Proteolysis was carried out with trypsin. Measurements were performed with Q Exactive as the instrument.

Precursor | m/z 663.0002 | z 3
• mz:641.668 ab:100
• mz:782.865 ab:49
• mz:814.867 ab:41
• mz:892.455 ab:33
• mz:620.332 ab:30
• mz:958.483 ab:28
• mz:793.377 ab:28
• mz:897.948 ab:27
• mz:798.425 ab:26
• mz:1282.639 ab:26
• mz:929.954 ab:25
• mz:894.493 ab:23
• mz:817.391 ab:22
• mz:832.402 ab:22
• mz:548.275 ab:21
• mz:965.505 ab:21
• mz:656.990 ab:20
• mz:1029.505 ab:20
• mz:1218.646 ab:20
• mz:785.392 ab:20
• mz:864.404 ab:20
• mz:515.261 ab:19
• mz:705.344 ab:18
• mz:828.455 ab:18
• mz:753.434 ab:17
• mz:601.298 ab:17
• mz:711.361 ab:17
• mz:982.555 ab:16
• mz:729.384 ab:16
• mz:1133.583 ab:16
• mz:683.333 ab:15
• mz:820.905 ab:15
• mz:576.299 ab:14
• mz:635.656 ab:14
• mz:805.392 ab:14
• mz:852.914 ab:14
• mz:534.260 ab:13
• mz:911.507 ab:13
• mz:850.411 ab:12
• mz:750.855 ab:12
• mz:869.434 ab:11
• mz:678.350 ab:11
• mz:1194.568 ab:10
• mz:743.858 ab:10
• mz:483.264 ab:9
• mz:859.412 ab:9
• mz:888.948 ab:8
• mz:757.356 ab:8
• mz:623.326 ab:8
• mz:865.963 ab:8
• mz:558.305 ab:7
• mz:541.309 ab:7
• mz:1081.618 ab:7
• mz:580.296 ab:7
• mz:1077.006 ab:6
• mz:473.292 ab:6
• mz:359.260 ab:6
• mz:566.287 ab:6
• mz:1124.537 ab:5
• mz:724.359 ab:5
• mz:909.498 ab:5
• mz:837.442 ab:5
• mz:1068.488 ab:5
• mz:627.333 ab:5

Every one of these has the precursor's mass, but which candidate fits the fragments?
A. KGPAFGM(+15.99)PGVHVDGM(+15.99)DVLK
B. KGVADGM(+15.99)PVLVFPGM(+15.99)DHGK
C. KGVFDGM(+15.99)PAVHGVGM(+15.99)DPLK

Final answer: A, KGPAFGM(+15.99)PGVHVDGM(+15.99)DVLK. Count the b and y ions that match: 19 for A, 1 for B and 2 for C.

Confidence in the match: 0.99
Peak assignments:
  359.260 y3
  483.264 b5-H2O
  515.261 y9^2
  548.275 b11^2
  558.305 b6
  601.298 y17^3
  641.668 parent-CH4SO^3
  656.990 parent-H2O^3
  678.350 y6
  705.344 b7
  729.384 y7-CH4SO
  743.858 y14^2
  757.356 b15^2
  785.392 y15-CH4SO^2
  793.377 y7
  814.867 b16^2
  817.391 y15^2
  828.455 y8-CH4SO
  852.914 y16^2
  859.412 b9
  864.404 b17^2
  892.455 y8
  897.948 y18-CH4SO^2
  929.954 y18^2
  958.483 b10
  965.505 y9-CH4SO
  1029.505 y9
  1218.646 y12-CH4SO
  1282.639 y12